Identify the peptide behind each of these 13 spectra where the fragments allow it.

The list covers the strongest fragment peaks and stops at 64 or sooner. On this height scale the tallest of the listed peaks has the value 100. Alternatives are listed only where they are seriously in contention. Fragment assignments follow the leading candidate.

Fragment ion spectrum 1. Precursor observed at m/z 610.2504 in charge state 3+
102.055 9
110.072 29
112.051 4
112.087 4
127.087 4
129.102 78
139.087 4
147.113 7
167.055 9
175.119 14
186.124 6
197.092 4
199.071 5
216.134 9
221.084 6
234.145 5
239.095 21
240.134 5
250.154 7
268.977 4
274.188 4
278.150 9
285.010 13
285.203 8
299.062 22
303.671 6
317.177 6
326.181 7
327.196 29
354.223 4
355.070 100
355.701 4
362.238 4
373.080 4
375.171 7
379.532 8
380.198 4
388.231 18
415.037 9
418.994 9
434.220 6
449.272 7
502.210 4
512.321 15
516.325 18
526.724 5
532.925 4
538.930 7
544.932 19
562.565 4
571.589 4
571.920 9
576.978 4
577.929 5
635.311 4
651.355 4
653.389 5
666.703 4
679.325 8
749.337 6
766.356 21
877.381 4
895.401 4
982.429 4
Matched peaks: nothing assigned
Potential peptides: no peptide assigned

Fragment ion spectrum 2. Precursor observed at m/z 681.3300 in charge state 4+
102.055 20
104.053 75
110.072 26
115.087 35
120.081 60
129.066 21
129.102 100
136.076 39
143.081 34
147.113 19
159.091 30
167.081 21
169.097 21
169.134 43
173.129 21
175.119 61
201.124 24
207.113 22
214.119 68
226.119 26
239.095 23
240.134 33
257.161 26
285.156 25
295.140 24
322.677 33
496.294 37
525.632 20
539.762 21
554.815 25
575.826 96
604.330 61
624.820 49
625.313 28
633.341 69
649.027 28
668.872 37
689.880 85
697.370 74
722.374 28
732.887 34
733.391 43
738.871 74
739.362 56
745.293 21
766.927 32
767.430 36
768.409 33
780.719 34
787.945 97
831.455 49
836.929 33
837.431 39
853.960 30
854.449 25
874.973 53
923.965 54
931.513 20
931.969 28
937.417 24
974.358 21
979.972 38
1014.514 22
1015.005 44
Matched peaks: nothing assigned
Potential peptides: not identified

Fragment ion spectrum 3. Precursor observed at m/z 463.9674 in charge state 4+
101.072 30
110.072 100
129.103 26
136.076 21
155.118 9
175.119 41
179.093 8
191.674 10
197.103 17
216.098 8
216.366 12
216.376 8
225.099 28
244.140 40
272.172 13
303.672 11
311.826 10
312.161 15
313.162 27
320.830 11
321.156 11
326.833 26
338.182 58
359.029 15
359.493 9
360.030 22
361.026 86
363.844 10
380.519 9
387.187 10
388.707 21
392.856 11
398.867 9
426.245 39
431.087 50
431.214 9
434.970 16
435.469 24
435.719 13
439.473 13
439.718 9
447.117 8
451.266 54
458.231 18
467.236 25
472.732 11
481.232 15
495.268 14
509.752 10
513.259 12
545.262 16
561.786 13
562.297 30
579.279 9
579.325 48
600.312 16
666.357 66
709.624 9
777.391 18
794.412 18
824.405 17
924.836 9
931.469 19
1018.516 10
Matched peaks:
y1: 175.12
y2: 338.18
y3: 451.27
y4: 579.33
y5: 666.36
y6: 794.41
y7: 931.47
y8++: 509.75
b2: 244.14
y2-NH3: 321.16
y4-NH3: 562.30
y6-NH3: 777.39
y6-H2O++: 388.71
b3-H3PO4: 313.16
b4-H3PO4: 426.25
b6-H3PO4: 600.31
b8-H3PO4: 824.41
b9-H3PO4++: 481.23
b10-H3PO4++: 545.26
precursor-H3PO4++++: 439.47
int(SH-CO): 197.10
int(QS): 216.10
int(SH): 225.10
imm Q: 101.07
imm H: 110.07
imm Y: 136.08
precursor-H3PO4++++ M+1: 439.72
Potential peptides:
1. RSS[Phospho]LSSHSHQSQIYR, moderate, 70%
2. RS[Phospho]SLSSHSHQSQIYR, very weak, 15%
3. RSSLS[Phospho]SHSHQSQIYR, very weak, 10%
4. RSSLSS[Phospho]HSHQSQIYR, very weak, 5%
The site of the modification is ambiguous.
Taxon: Homo sapiens

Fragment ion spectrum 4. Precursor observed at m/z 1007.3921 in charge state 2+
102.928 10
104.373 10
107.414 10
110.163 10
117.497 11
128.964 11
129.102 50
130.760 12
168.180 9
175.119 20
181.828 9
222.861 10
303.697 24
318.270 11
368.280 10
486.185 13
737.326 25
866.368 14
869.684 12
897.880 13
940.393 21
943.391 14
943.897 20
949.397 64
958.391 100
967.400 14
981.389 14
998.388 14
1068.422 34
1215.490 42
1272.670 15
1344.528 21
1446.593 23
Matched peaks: nothing assigned
Potential peptides: no confident match

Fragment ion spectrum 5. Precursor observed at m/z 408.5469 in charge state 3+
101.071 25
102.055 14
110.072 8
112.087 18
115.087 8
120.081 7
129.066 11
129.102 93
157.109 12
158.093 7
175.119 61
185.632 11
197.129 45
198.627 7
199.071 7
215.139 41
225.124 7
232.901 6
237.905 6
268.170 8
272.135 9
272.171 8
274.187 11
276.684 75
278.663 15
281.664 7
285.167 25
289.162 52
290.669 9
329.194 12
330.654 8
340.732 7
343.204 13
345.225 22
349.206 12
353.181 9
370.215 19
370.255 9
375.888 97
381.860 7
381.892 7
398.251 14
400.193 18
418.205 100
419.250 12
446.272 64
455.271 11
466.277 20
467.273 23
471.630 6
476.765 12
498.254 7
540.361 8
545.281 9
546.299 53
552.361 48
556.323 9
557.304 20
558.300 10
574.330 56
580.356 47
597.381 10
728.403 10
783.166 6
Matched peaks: nothing assigned
Potential peptides: unassigned

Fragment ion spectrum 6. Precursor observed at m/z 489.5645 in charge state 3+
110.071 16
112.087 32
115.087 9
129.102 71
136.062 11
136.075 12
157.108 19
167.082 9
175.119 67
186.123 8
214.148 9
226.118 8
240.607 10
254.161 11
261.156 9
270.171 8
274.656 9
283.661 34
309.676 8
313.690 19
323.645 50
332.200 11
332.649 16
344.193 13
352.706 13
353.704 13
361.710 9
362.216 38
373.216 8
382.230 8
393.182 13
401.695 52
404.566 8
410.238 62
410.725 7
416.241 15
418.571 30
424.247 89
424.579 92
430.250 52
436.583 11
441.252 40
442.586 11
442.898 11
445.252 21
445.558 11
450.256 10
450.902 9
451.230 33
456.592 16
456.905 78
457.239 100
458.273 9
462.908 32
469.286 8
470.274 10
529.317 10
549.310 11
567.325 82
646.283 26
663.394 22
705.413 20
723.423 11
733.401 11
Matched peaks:
y1: 175.12
y4: 529.32
y5++: 313.69
y6: 723.42
y6++: 362.22
b2++: 157.11
b3++: 240.61
y6-H2O: 705.41
y6-NH3++: 353.70
y8-H3PO4++: 445.25
b3-H3PO4: 382.23
b5-H3PO4: 646.28
b5-H3PO4++: 323.65
precursor-H3PO4+++: 456.91
int(PPPTR): 549.31
imm R-NH3: 112.09
precursor-H3PO4+++ M+1: 457.24
Potential peptides:
1. RRS[Phospho]PS[Phospho]PPPTRR, very strong, 99%
Modifications: phosphorylation on S3 and phosphorylation on S5
Backbone bonds with an ion: 6 of 10
Taxon: Homo sapiens

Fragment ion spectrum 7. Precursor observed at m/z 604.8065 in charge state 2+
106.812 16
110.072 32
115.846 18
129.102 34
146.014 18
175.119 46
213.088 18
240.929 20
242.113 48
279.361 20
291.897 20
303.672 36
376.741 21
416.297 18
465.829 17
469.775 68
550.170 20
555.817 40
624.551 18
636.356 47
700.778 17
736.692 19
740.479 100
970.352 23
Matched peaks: nothing assigned
Potential peptides: unidentified

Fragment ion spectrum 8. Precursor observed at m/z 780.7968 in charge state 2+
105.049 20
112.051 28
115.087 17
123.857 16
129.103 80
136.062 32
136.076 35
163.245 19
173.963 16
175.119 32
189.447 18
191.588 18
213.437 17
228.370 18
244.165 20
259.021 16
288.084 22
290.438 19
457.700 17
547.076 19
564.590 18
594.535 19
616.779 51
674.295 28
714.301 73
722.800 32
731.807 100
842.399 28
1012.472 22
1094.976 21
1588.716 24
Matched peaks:
y1: 175.12
y6: 714.30
y7: 842.40
b3: 288.08
y9-H3PO4: 1012.47
y11-H3PO4++: 616.78
y12-H3PO4++: 674.30
precursor-H3PO4++: 731.81
imm Y: 136.08
Potential peptides:
1. DDGYS[Phospho]TKDSYSSR, weak, 60%
2. DDGYST[Phospho]KDSYSSR, very weak, 35%
The site of the modification is ambiguous.

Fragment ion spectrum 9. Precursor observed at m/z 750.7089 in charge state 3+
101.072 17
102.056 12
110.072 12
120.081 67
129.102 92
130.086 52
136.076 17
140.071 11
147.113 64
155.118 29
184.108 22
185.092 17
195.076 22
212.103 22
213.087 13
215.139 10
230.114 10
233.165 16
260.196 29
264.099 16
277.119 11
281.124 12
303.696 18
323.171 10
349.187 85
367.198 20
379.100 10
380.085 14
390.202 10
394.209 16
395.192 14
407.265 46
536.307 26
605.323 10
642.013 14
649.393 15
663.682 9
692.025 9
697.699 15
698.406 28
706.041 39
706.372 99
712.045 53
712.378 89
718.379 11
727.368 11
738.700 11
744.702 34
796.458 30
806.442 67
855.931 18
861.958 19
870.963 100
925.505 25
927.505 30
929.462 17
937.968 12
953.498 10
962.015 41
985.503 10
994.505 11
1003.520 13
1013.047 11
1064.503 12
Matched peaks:
y1: 147.11
y2: 260.20
y3: 407.27
y4: 536.31
y5: 649.39
y6: 796.46
y7: 925.51
y11++: 698.41
y13++: 806.44
y14++: 870.96
y15++: 927.51
b2: 230.11
y1-H2O: 129.10
y1-NH3: 130.09
y14-H2O++: 861.96
y16-H3PO4++: 962.02
b2-H2O: 212.10
b2-NH3: 213.09
b3-H2O: 379.10
b3-NH3: 380.09
b17-H3PO4++: 1003.52
a1: 101.07
precursor-H2O+++: 744.70
int(EF): 277.12
int(EFI): 390.20
imm E: 102.06
imm F: 120.08
Potential peptides:
1. QTS[Phospho]IETDRVSKEFIEFLK, very strong, 98%
Modifications: phosphorylation on S3
Backbone bonds with an ion: 12 of 17
Taxon: Homo sapiens

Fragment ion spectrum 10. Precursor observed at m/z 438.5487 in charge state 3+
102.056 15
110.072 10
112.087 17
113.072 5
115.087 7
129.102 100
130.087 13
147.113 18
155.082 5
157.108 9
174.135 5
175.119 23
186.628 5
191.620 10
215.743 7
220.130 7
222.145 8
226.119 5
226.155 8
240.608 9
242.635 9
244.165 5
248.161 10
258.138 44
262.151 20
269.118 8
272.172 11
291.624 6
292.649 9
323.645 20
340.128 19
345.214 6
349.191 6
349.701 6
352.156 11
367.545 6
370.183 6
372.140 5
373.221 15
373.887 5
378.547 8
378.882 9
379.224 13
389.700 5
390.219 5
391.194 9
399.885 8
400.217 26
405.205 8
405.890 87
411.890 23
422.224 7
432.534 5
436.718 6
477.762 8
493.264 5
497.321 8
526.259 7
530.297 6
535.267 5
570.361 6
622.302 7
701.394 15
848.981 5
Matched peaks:
y1: 175.12
y2: 262.15
y3: 391.19
b2++: 157.11
b4++: 258.14
y6-H3PO4: 701.39
b3-H2O++: 191.62
b5-H3PO4++: 292.65
b6-H3PO4++: 349.19
b8-H3PO4++: 477.76
precursor-H3PO4+++: 405.89
imm E: 102.06
imm R-NH3: 112.09
Potential peptides:
1. RRSDS[Phospho]LKESR, strong, 90%
2. RRS[Phospho]DSLKESR, very weak, 5%
The site of the modification is ambiguous.
Modifications: phosphorylation on S5
Backbone bonds with an ion: 5 of 9
Taxon: Homo sapiens

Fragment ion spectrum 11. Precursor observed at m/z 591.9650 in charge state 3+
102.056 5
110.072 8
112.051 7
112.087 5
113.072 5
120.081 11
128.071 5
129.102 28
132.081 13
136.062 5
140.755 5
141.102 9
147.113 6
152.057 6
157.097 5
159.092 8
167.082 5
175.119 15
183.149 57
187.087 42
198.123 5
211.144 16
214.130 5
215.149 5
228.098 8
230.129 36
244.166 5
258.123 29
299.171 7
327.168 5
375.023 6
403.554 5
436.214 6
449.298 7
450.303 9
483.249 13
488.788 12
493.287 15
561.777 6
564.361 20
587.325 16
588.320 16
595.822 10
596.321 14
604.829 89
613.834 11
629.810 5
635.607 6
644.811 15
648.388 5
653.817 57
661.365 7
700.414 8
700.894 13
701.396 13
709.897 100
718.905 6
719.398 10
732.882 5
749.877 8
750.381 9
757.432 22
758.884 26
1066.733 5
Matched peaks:
y1: 147.11
y2: 244.17
y9++: 561.78
y11++: 653.82
y13++: 758.88
b2: 258.12
y1-H2O: 129.10
y3-H3PO4++: 157.10
y11-H3PO4++: 604.83
y11-H2O++: 644.81
y12-H3PO4++: 661.37
y13-H3PO4++: 709.90
y13-H2O++: 749.88
b9-NH3++: 483.25
a2: 230.13
int(PL-CO): 183.15
int(PL): 211.14
imm R-NH3: 112.09
imm W: 159.09
y13-H2O++ M+1: 750.38
Potential peptides:
1. AWPLPSSSRPQRS[Phospho]PK, weak, 55%
2. AWPLPSSS[Phospho]RPQRSPK, very weak, 20%
3. AWPLPSS[Phospho]SRPQRSPK, very weak, 20%
The site of the modification is ambiguous.
Taxon: Homo sapiens

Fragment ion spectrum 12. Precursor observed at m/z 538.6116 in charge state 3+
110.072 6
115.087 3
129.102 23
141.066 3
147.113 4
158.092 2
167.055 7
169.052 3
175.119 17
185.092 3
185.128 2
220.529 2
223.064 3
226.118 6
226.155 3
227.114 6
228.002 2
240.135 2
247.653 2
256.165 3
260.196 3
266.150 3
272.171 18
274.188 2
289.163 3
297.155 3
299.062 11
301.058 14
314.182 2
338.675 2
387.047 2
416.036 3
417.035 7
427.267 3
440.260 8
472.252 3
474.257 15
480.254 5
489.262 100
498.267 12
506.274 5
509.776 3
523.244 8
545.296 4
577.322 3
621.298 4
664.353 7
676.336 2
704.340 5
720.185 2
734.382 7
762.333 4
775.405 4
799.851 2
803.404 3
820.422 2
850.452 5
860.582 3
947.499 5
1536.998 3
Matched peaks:
y1: 175.12
y2: 272.17
y6: 762.33
y9++: 523.24
b3: 314.18
b4: 427.27
y4-H3PO4: 440.26
y5-H3PO4: 577.32
y5-H3PO4++: 289.16
y6-H3PO4: 664.35
y8-H3PO4: 850.45
y9-H3PO4: 947.50
y9-H3PO4++: 474.26
y10-H3PO4++: 509.78
y11-H3PO4++: 545.30
b3-NH3: 297.16
a2: 158.09
int(AAP): 240.14
int(LAA): 256.17
imm H: 110.07
Potential peptides:
1. ANKLAAPSVSHVS[Phospho]PR, very strong, 99%
Modifications: phosphorylation on S13
Backbone bonds with an ion: 6 of 14
Taxon: Homo sapiens

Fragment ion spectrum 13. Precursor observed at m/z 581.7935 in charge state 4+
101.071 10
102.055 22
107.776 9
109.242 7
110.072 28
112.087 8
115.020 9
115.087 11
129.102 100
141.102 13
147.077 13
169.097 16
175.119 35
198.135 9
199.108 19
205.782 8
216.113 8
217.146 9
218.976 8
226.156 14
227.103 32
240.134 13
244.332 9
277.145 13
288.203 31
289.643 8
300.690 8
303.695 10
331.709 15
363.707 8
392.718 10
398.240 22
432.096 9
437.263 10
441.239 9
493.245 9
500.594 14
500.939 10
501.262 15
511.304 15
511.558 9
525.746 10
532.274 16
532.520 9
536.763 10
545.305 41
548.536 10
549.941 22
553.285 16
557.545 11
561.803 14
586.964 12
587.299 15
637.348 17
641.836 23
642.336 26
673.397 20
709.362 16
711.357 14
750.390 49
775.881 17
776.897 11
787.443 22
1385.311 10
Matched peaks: nothing assigned
Potential peptides: unidentified

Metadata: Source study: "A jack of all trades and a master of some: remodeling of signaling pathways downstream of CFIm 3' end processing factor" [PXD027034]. Organism(s): Homo sapiens. Analysis was carried out on Q Exactive HF.